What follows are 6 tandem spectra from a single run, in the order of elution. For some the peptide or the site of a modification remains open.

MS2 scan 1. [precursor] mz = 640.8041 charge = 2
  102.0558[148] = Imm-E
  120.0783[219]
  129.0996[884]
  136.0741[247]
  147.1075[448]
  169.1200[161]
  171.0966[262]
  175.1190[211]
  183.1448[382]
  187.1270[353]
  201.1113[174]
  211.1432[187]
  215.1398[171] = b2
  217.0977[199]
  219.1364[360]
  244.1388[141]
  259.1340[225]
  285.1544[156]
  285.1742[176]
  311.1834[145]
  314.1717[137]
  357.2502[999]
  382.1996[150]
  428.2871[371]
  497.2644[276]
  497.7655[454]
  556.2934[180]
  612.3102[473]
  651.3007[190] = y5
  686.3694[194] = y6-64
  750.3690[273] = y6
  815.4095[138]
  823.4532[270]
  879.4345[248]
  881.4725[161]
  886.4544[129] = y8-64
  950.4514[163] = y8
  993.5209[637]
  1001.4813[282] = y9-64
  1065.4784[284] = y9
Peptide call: LTDAEVDEM[Oxidation]LK isolated at M+1 (leaning, 65%)

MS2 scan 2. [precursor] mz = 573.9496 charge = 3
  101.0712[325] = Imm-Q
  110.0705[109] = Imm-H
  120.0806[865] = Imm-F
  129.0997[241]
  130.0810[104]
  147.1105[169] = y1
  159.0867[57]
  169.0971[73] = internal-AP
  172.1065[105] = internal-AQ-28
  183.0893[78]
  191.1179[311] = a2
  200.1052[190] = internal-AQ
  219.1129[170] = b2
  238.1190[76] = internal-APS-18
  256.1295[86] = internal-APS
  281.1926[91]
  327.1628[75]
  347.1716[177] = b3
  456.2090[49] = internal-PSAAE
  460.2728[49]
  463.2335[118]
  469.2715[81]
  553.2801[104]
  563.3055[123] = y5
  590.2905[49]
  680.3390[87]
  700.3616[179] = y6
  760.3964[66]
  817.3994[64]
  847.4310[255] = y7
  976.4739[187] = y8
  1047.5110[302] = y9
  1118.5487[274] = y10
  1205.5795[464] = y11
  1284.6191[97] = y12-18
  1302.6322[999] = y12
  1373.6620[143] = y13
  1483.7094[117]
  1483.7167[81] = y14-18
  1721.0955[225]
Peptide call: FAQAPSAAEFHTESVK (confident, 99%)
Chemical formula: C77H114N20O25
Monoisotopic mass: 1718.8264 Da
Cleavage: one end was not made by the enzyme

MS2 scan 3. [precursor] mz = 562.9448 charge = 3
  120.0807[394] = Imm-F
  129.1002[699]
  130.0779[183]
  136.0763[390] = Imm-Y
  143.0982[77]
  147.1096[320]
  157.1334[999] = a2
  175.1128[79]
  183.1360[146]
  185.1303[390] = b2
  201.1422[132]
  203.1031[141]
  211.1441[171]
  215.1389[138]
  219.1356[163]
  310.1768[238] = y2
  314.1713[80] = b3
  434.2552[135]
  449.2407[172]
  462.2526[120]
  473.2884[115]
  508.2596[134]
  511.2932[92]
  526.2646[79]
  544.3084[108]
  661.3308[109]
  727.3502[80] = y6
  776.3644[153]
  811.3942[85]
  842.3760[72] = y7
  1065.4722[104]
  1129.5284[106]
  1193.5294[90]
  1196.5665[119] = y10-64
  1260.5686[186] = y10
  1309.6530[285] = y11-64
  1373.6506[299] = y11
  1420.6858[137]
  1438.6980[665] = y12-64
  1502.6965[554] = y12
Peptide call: ALELFRN[Deamidated]DM[Oxidation]AAQYK (tentative, 60%)

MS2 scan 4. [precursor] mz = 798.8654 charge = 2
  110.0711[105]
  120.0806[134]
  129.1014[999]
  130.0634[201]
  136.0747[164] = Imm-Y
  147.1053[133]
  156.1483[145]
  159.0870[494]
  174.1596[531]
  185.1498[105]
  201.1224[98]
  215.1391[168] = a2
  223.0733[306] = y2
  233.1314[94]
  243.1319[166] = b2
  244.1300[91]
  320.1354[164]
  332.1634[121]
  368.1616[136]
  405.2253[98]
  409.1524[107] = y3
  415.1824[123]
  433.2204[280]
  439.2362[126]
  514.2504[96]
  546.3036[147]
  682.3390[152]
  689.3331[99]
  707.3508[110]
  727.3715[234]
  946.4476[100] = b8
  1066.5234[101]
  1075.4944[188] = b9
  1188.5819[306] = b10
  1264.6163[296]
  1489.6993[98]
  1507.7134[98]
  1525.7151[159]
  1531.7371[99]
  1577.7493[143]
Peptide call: IEEDKPYAELWM[Oxidation]G (fairly confident, 85%)
Chemical formula: C72H105N15O24S
Monoisotopic mass: 1595.7178 Da
Cleavage: one end was not made by the enzyme

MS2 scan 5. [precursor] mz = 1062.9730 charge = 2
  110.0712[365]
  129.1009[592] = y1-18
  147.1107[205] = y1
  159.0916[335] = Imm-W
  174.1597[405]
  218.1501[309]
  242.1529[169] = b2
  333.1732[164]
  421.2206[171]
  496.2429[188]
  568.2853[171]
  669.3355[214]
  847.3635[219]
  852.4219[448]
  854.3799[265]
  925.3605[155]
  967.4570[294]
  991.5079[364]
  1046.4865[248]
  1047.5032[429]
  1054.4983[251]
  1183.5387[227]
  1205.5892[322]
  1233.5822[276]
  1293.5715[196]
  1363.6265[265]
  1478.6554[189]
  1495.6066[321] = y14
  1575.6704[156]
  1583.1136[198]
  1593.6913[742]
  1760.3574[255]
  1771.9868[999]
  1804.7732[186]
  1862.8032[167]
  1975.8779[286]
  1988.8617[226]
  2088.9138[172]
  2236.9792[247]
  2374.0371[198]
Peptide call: QLSLWGSENDDDVSDVTDK isolated at M+2 (doubtful, 35%); or KLSNGSGSSSSYSFNEEESK isolated at M+1 (doubtful, 5%)

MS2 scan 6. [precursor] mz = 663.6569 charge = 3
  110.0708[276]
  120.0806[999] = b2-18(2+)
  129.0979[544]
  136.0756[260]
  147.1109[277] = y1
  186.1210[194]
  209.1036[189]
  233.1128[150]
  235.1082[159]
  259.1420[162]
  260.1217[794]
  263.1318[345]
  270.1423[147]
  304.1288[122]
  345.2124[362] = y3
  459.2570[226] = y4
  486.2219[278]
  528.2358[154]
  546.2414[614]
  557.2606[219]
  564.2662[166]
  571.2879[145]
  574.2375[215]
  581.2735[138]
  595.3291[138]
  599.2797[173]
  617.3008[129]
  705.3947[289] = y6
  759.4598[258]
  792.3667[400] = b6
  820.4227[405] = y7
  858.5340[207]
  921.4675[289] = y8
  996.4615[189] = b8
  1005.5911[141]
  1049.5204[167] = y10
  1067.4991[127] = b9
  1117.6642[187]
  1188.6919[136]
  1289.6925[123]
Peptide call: KQWSFDFGATDFVNPTK isolated at M+1 (confident, 99%)
Chemical formula: C93H130N22O27
Monoisotopic mass: 1986.9476 Da

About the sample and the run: The digest was prepared with trypsin.